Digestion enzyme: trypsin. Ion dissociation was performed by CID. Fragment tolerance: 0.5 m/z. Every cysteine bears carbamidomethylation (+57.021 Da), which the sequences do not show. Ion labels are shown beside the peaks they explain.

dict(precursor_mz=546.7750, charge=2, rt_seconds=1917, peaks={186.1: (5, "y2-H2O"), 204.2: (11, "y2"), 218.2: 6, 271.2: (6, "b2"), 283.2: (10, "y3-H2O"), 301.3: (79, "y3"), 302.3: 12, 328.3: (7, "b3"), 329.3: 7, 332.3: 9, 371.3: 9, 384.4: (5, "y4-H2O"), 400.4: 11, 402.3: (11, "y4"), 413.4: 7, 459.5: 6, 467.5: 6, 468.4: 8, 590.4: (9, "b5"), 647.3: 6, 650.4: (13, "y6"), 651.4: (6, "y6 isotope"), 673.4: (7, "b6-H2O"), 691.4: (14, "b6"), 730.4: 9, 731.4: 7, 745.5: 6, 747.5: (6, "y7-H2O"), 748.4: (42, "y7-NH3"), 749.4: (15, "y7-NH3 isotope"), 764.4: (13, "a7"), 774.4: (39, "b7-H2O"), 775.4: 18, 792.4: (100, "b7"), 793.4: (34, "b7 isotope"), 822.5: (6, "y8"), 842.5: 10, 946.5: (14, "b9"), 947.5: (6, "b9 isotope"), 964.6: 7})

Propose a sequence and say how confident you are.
{"NRGDFTTPGK": "99%"}